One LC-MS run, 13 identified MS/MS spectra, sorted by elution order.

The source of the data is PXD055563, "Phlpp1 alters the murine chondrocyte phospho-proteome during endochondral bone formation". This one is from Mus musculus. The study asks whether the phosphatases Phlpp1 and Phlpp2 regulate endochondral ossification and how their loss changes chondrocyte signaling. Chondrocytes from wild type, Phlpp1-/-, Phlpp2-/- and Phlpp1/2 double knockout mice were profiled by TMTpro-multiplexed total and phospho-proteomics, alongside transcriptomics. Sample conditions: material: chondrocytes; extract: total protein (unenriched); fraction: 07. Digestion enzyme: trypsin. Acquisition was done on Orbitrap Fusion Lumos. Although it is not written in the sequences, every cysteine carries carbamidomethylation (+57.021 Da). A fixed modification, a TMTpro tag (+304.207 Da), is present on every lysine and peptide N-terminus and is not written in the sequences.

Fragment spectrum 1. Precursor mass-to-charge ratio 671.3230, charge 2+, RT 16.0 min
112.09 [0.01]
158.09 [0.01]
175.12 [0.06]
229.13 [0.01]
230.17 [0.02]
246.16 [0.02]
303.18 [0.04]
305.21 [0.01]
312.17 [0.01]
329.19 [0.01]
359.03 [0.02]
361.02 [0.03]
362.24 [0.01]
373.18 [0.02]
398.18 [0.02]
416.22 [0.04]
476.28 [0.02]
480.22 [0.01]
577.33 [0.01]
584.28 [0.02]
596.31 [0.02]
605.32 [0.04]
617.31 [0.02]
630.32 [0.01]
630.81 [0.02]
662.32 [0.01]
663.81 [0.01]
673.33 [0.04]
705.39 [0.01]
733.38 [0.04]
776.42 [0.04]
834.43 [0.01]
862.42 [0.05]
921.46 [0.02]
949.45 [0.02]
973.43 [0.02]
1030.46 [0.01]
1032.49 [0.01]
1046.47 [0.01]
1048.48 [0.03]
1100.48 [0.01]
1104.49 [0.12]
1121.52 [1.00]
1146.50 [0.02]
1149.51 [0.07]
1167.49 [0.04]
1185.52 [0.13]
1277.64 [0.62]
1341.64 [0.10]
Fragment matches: [(112.09, "Imm-R-NH3"), (158.09, "y1-NH3"), (175.12, "y1"), (229.13, "y2-NH3"), (246.16, "y2"), (305.21, "whole tag"), (329.19, "y3-CH4SO"), (362.24, "b1"), (416.22, "y4-CH4SO"), (476.28, "b2"), (480.22, "y4"), (577.33, "a3"), (605.32, "b3"), (662.32, "prec-H2O++"), (673.33, "y6-CH4SO"), (705.39, "a4"), (733.38, "b4"), (834.43, "a5"), (862.42, "b5"), (921.46, "a6"), (949.45, "b6"), (1032.49, "b7-CH4SO"), (1149.51, "b8-H2O"), (1341.64, "prec")]
Rank 1: GNEQESM[+15.9949]AR, 0.90
Monoisotopic mass: 1340.6315 Da
Explained intensity: 22%
Backbone bonds with an ion: 8 of 8

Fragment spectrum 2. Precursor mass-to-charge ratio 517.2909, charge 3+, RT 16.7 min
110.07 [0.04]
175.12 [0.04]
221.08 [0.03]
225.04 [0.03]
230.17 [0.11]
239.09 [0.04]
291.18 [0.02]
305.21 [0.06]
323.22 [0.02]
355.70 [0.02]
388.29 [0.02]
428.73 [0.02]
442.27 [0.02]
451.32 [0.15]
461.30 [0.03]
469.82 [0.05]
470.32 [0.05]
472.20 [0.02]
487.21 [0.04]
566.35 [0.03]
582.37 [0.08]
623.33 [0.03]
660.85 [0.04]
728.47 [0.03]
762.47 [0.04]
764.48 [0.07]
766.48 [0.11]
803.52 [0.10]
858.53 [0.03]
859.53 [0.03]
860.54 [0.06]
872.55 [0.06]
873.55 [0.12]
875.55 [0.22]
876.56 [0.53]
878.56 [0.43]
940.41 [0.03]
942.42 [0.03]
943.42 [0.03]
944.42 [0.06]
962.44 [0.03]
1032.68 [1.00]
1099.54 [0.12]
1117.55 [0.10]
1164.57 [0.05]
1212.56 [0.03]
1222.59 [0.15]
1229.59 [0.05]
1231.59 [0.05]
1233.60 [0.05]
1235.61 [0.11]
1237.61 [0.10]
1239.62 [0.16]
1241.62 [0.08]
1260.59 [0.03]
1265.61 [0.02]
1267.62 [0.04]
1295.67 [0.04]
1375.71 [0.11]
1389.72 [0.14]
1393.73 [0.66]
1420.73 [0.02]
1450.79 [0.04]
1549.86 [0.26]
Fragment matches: [(110.07, "Imm-H"), (291.18, "b2-NH3++"), (305.21, "whole tag"), (355.70, "b3-NH3++"), (428.73, "b4++"), (442.27, "b1"), (451.32, "y1"), (566.35, "y2"), (1099.54, "b6"), (1549.86, "prec")]
Rank 1: HREEQDK, 0.90
Monoisotopic mass: 1548.8505 Da
Explained intensity: 12%
Backbone bonds with an ion: 4 of 6
Organism: Mus musculus

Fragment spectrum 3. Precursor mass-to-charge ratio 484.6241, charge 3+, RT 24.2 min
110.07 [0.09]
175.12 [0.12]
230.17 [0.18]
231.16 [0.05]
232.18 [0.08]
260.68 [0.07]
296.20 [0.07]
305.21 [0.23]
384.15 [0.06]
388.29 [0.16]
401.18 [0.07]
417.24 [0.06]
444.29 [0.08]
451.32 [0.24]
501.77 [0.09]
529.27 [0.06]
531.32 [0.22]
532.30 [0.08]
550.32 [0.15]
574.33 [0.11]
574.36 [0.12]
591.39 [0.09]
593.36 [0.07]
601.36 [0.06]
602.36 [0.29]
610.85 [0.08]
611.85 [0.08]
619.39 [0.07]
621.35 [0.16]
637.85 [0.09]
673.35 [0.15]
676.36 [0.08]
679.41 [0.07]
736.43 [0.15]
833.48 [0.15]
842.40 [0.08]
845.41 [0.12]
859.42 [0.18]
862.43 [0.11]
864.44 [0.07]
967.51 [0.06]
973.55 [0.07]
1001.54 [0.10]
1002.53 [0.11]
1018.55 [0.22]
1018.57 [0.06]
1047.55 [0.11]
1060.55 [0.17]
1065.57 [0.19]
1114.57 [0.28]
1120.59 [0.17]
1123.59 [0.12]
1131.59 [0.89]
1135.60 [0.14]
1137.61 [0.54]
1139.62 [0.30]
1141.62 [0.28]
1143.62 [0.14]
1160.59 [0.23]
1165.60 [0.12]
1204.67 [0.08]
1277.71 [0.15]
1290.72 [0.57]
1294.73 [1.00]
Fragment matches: [(231.16, "b1++"), (305.21, "whole tag"), (417.24, "y6++"), (451.32, "y1"), (531.32, "b2-NH3"), (591.39, "a3"), (602.36, "b3-NH3"), (619.39, "b3"), (679.41, "y4"), (736.43, "y5"), (833.48, "y6"), (973.55, "a8"), (1001.54, "b8")]
Rank 1: RSAPGGGNK, 0.90
Monoisotopic mass: 1450.8502 Da
Explained intensity: 17%
Backbone bonds with an ion: 5 of 8
Organism: Mus musculus

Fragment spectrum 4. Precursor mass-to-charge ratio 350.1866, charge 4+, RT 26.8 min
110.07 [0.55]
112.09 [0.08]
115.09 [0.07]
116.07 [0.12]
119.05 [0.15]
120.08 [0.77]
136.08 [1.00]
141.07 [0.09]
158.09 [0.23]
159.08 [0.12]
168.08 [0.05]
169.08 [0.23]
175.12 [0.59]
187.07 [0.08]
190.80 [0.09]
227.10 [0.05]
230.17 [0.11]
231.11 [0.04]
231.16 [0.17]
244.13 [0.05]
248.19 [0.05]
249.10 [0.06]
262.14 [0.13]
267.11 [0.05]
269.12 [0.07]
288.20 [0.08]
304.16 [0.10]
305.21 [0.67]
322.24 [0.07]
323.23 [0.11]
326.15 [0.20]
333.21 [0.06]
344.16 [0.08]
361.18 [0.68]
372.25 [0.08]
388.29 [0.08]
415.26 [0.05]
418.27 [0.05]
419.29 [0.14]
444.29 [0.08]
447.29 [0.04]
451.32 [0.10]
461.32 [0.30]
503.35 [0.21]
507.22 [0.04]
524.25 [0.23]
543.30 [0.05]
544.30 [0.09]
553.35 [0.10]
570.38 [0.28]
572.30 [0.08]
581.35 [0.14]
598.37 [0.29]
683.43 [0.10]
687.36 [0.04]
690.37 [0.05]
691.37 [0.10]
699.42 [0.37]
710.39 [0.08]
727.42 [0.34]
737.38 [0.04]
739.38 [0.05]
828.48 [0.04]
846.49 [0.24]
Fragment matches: [(110.07, "Imm-H"), (112.09, "Imm-R-NH3"), (120.08, "Imm-F"), (136.08, "Imm-Y"), (158.09, "y1-NH3"), (159.08, "internal-GE-CO"), (175.12, "y1"), (187.07, "internal-GE"), (231.16, "b1++"), (249.10, "internal-HE-H2O"), (267.11, "internal-HE"), (304.16, "y2"), (305.21, "whole tag"), (344.16, "y3-NH3"), (361.18, "y3"), (461.32, "b1"), (507.22, "y4-NH3"), (524.25, "y4"), (570.38, "a2"), (581.35, "b2-NH3"), (598.37, "b2"), (699.42, "a3"), (710.39, "b3-NH3"), (727.42, "b3")]
Rank 1: RHEFYGER, 0.99
Monoisotopic mass: 1396.7172 Da
Explained intensity: 67%
Backbone bonds with an ion: 7 of 7
Organism: Mus musculus

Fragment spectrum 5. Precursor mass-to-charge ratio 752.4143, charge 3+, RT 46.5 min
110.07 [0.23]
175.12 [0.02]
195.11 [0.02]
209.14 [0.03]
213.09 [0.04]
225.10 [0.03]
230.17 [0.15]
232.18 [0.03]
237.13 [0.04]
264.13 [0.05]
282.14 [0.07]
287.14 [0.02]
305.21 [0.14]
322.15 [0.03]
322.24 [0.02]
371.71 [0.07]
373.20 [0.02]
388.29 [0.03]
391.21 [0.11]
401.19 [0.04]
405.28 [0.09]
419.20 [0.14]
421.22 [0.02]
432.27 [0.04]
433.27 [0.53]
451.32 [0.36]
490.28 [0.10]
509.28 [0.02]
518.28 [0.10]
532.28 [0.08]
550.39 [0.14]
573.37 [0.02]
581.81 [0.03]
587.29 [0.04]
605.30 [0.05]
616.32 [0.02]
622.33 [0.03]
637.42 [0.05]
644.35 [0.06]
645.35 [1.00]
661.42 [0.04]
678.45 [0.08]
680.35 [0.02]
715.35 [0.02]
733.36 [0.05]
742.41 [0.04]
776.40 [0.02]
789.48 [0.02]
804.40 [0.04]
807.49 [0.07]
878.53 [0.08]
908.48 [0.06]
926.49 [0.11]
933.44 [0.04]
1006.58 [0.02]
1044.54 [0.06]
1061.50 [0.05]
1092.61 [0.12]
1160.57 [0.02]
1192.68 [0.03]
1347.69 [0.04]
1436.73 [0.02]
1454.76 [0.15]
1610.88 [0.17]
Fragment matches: [(110.07, "Imm-H"), (195.11, "internal-PP"), (209.14, "internal-HV-CO"), (213.09, "internal-PD"), (225.10, "internal-SH"), (237.13, "internal-HV"), (264.13, "internal-PPS-H2O"), (282.14, "internal-PPS"), (287.14, "internal-SQA"), (305.21, "whole tag"), (322.15, "internal-PSH"), (405.28, "a1"), (419.20, "internal-PPSH"), (421.22, "internal-PSHV"), (433.27, "b1"), (451.32, "y1"), (518.28, "internal-PPSHV"), (532.28, "b7++"), (550.39, "y2"), (581.81, "b8++"), (605.30, "internal-PPSHVS"), (616.32, "b9-H2O++"), (645.35, "b3"), (661.42, "y3-NH3"), (678.45, "y3"), (680.35, "b10-H2O++"), (742.41, "b4"), (789.48, "y4-H2O"), (807.49, "y4"), (878.53, "y5"), (908.48, "b6-H2O"), (926.49, "b6"), (1006.58, "y6"), (1192.68, "y8"), (1610.88, "y12")]
Rank 1: QPDPPSHVSQAEQVK, 0.99
Monoisotopic mass: 2254.2203 Da
Explained intensity: 73%
Backbone bonds with an ion: 12 of 14
Organism: Mus musculus

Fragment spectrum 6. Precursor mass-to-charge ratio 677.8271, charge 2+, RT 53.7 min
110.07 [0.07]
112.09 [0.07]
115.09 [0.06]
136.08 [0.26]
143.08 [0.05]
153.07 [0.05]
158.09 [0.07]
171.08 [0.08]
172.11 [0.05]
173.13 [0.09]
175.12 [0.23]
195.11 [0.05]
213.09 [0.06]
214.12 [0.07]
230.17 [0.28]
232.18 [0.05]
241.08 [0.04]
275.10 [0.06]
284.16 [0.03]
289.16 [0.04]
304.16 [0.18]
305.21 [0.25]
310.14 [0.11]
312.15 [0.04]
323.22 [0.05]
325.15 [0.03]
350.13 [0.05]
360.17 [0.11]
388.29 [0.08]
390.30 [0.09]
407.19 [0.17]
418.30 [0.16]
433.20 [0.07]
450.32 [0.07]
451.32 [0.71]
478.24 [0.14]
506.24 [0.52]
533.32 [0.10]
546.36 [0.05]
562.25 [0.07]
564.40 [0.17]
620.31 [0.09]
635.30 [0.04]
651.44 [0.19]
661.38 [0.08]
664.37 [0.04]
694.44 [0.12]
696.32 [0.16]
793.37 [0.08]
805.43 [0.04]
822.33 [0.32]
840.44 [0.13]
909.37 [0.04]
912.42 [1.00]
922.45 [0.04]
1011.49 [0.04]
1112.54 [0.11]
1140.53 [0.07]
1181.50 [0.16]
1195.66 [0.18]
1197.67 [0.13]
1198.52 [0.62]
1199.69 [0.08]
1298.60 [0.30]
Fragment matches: [(112.09, "Imm-R-NH3"), (158.09, "y1-NH3"), (175.12, "y1"), (304.16, "y2"), (305.21, "whole tag"), (390.30, "a1"), (418.30, "b1"), (433.20, "y3"), (533.32, "b2"), (562.25, "y4"), (664.37, "b3"), (822.33, "y6"), (922.45, "b5")]
Rank 1: LDMEEEER, 0.99
Monoisotopic mass: 1353.6407 Da
Explained intensity: 19%
Backbone bonds with an ion: 7 of 7
Organism: Mus musculus

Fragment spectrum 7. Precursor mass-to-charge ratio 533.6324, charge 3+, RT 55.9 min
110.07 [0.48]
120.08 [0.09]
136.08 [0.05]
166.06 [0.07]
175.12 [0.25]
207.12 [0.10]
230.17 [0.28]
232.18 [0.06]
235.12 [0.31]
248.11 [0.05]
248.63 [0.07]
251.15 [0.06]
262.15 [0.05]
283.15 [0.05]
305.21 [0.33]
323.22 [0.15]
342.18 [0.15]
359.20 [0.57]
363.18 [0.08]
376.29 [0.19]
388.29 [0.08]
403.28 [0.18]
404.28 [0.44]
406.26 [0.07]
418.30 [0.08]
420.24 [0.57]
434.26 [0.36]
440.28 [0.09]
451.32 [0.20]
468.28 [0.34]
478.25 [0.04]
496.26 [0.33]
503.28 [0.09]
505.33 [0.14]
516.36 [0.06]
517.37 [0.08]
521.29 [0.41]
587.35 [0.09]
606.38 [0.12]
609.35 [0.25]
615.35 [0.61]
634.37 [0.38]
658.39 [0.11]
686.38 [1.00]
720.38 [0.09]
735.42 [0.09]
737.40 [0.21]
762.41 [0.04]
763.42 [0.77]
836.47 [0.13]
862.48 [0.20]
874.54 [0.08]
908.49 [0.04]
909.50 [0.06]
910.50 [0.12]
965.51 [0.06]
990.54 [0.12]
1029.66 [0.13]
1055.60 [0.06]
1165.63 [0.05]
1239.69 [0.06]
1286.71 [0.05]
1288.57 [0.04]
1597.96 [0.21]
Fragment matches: [(110.07, "Imm-H"), (175.12, "y1"), (207.12, "internal-HP-CO"), (235.12, "internal-HP"), (248.63, "y4++"), (262.15, "y2"), (305.21, "whole tag"), (342.18, "y3-NH3"), (359.20, "y3"), (406.26, "a1"), (434.26, "b1"), (478.25, "y4-H2O"), (496.26, "y4"), (503.28, "b2-H2O"), (521.29, "b2"), (606.38, "a3"), (609.35, "y5"), (634.37, "b3"), (720.38, "y6-NH3"), (735.42, "a4"), (737.40, "y6"), (763.42, "b4"), (836.47, "y7"), (862.48, "b5"), (965.51, "y8"), (990.54, "b6"), (1165.63, "y10")]
Rank 1: ESLEVQIHPSR, 0.99
Monoisotopic mass: 1597.8749 Da
Explained intensity: 50%
Backbone bonds with an ion: 10 of 10
Organism: Mus musculus

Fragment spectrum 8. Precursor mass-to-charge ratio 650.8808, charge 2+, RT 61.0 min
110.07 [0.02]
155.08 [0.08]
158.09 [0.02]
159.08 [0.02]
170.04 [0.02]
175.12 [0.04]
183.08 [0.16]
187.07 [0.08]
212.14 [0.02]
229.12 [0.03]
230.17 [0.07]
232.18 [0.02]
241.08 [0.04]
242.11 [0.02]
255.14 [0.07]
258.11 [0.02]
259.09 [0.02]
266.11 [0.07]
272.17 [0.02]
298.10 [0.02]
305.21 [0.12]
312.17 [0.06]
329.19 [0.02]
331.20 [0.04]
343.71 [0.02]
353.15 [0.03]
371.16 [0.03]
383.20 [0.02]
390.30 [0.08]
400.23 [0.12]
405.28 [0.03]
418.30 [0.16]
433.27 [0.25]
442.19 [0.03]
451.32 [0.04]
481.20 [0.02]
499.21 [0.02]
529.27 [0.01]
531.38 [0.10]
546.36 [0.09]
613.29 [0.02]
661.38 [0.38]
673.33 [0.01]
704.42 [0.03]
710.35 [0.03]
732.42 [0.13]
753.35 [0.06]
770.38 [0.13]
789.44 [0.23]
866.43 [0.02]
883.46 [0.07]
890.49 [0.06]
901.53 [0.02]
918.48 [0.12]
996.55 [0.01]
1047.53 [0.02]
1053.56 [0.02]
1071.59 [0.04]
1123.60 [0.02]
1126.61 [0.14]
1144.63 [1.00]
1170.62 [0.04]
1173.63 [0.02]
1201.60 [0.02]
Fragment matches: [(158.09, "y1-NH3"), (175.12, "y1"), (242.11, "internal-PGS"), (255.14, "y2-NH3"), (258.11, "internal-EAG"), (272.17, "y2"), (305.21, "whole tag"), (312.17, "y3-NH3"), (329.19, "y3"), (371.16, "internal-PGSE"), (383.20, "y4-NH3"), (390.30, "a1"), (400.23, "y4"), (418.30, "b1"), (442.19, "internal-PGSEA"), (499.21, "internal-PGSEAG"), (529.27, "y5"), (531.38, "b2"), (673.33, "y7"), (753.35, "y8-NH3"), (770.38, "y8"), (866.43, "y9-NH3"), (883.46, "y9"), (901.53, "b6")]
Rank 1: ILPGSEAGPR, 0.99
Monoisotopic mass: 1299.7471 Da
Explained intensity: 27%
Backbone bonds with an ion: 8 of 9
Organism: Mus musculus

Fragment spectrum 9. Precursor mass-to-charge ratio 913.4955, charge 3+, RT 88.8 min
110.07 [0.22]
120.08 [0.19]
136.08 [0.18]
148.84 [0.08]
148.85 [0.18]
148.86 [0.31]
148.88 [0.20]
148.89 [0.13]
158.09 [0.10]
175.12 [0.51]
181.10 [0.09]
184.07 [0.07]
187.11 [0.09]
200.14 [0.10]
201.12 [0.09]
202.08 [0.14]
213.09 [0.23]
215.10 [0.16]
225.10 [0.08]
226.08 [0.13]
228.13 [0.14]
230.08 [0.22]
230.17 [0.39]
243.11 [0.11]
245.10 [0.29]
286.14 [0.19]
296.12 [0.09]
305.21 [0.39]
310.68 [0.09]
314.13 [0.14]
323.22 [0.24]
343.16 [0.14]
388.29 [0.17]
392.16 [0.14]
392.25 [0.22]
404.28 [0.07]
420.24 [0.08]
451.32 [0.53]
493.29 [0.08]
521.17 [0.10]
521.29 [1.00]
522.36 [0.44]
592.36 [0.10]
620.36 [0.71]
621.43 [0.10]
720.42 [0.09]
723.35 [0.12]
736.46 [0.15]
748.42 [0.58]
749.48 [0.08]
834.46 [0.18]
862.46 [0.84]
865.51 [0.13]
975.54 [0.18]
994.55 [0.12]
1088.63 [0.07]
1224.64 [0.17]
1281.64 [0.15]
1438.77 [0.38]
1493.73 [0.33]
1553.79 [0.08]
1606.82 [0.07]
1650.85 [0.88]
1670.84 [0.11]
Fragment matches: [(158.09, "y1-NH3"), (175.12, "y1"), (200.14, "internal-VQ-CO"), (213.09, "internal-PD"), (228.13, "internal-VQ"), (243.11, "internal-QN"), (296.12, "internal-PDT-H2O"), (305.21, "whole tag"), (314.13, "internal-PDT"), (392.25, "b1"), (493.29, "a2"), (521.29, "b2"), (592.36, "a3"), (620.36, "b3"), (720.42, "a4"), (736.46, "y3"), (748.42, "b4"), (834.46, "a5"), (862.46, "b5"), (865.51, "y4"), (975.54, "b6"), (994.55, "y5"), (1088.63, "b7"), (1224.64, "y7"), (1438.77, "y9"), (1553.79, "y10"), (1650.85, "y11")]
Rank 1: SEVQNLLPDTITEEEKER, 0.99
Monoisotopic mass: 2737.4631 Da
Explained intensity: 55%
Backbone bonds with an ion: 14 of 17
Organism: Mus musculus

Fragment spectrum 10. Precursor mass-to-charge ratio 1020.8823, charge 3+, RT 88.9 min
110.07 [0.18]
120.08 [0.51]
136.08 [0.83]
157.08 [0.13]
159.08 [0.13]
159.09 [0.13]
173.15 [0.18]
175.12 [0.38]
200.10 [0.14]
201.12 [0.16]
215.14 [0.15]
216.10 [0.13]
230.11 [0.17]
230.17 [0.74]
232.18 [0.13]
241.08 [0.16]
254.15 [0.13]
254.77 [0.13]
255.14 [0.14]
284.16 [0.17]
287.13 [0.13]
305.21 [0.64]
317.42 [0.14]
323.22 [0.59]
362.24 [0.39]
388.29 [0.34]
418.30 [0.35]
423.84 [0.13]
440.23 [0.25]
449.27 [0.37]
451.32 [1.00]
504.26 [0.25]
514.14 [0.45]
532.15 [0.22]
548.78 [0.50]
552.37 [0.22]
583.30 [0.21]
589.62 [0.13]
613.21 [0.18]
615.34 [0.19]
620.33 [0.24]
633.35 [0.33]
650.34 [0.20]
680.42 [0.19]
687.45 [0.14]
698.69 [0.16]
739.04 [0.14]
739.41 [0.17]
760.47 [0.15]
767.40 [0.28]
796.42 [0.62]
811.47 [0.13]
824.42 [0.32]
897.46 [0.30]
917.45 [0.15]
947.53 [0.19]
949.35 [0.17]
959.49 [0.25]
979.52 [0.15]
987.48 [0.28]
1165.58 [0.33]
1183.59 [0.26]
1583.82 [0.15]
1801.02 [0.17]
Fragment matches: [(136.08, "Imm-Y"), (284.16, "internal-PVS"), (287.13, "internal-QAS"), (305.21, "whole tag"), (362.24, "b1"), (449.27, "b2"), (451.32, "y1"), (552.37, "y2"), (615.34, "b4-H2O"), (633.35, "b4"), (680.42, "y3"), (796.42, "b5"), (897.46, "b6"), (1165.58, "b9-H2O"), (1183.59, "b9")]
Rank 1: GSPSYTQASLGVLTPVSSSQEQTK, 0.90
Monoisotopic mass: 3059.6272 Da
Explained intensity: 35%
Backbone bonds with an ion: 9 of 23
Organism: Mus musculus

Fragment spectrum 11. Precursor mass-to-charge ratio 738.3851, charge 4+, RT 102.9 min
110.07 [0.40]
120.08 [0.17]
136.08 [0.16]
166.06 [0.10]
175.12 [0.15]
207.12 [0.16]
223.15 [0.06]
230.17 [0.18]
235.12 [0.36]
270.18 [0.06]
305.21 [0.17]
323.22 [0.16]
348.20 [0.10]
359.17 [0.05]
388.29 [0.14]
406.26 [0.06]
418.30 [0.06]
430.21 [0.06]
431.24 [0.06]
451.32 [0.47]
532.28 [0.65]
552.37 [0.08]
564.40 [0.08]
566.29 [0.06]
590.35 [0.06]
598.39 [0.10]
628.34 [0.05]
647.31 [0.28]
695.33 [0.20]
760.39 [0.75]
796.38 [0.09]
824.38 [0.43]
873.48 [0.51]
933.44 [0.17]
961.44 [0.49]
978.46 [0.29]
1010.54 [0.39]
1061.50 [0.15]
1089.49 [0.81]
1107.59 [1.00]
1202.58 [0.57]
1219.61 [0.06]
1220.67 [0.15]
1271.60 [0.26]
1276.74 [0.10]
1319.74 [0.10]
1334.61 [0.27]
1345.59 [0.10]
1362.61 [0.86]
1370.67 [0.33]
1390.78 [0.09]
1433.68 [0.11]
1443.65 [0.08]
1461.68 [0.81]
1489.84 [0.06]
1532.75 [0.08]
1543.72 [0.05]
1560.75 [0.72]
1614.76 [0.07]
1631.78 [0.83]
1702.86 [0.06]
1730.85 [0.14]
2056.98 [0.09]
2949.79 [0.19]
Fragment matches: [(110.07, "Imm-H"), (175.12, "y1"), (207.12, "internal-PH-CO"), (235.12, "internal-PH"), (270.18, "internal-VVA"), (305.21, "whole tag"), (348.20, "internal-LPH"), (359.17, "internal-CVV"), (406.26, "b1"), (430.21, "internal-CVVA"), (431.24, "y5"), (532.28, "y6"), (566.29, "b2"), (647.31, "y7"), (695.33, "b3"), (760.39, "y8"), (796.38, "a4"), (824.38, "b4"), (873.48, "y9"), (933.44, "a5"), (961.44, "b5"), (1010.54, "y10"), (1061.50, "a6"), (1089.49, "b6"), (1107.59, "y11"), (1202.58, "b7"), (1220.67, "y12"), (1319.74, "y13"), (1334.61, "a8"), (1345.59, "b8-NH3"), (1362.61, "b8"), (1390.78, "y14"), (1433.68, "a9"), (1461.68, "b9"), (1489.84, "y15"), (1532.75, "a10"), (1543.72, "b10-NH3"), (1560.75, "b10"), (1614.76, "b11-NH3"), (1631.78, "b11"), (1702.86, "a12"), (1730.85, "b12")]
Rank 1: TCEEHQLCVVAVLPHILDTGAAGR, 0.99
Monoisotopic mass: 2949.5125 Da
Explained intensity: 80%
Backbone bonds with an ion: 20 of 23
Organism: Mus musculus

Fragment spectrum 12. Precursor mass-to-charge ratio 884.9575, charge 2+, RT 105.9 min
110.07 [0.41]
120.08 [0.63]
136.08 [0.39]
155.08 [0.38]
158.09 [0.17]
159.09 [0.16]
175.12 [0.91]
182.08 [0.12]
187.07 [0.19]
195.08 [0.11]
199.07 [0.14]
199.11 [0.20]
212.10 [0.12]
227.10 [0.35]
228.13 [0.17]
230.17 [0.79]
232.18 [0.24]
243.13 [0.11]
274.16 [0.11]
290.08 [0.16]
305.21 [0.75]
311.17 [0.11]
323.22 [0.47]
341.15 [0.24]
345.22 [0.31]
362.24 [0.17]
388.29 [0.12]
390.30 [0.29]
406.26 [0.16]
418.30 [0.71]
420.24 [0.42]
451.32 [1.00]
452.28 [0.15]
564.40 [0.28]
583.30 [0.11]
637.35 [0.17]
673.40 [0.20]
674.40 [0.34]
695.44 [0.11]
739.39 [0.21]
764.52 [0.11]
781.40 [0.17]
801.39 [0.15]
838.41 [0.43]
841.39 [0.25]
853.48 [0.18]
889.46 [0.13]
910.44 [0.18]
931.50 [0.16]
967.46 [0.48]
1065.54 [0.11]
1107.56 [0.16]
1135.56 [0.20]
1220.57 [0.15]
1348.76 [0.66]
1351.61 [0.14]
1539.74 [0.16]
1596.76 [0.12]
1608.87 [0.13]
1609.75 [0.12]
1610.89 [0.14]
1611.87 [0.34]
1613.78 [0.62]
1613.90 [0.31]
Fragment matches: [(158.09, "y1-NH3"), (175.12, "y1"), (305.21, "whole tag"), (345.22, "y3"), (390.30, "a1"), (418.30, "b1"), (801.39, "y7-NH3"), (838.41, "b4"), (931.50, "y8"), (1065.54, "b6"), (1220.57, "y10"), (1351.61, "y11")]
Rank 1: LMCEINVMEAVR, 0.99
Monoisotopic mass: 1767.9006 Da
Explained intensity: 24%
Backbone bonds with an ion: 6 of 11
Organism: Mus musculus
Apparently also in the isolation window: GSSTGSEGPAPGFPENLSLLK, charge 3, m/z 885.15; its peaks: y1 451.32, y2 564.40, b4 637.35, y4 764.52, b6 781.40, b7 910.44, b8 967.46, b10 1135.56

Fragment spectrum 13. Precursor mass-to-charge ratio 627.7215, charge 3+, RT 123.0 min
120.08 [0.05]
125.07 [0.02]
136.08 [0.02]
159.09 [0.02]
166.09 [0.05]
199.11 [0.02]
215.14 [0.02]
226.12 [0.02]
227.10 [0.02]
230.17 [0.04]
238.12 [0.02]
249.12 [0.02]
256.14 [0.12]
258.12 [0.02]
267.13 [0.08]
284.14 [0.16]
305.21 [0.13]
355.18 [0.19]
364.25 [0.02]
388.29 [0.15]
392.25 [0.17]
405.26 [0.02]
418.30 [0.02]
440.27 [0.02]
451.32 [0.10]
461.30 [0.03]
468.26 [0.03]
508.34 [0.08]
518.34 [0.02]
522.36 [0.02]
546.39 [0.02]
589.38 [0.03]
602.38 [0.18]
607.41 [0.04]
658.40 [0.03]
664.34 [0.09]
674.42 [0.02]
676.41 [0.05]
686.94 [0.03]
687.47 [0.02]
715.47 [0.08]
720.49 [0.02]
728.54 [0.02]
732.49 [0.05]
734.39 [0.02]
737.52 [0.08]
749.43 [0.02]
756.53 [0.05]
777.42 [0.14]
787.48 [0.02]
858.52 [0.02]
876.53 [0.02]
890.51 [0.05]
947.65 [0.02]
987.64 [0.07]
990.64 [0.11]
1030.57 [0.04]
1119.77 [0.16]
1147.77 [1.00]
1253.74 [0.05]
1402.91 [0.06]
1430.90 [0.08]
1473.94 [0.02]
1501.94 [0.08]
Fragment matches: [(305.21, "whole tag"), (451.32, "y1"), (508.34, "y2"), (607.41, "y3"), (664.34, "b3"), (720.49, "y4"), (749.43, "a4"), (777.42, "b4"), (890.51, "b5"), (1030.57, "b7-H2O")]
Rank 1: ACQIIASILVGK, 0.90
Monoisotopic mass: 1880.1414 Da
Explained intensity: 16%
Backbone bonds with an ion: 7 of 11
Organism: Mus musculus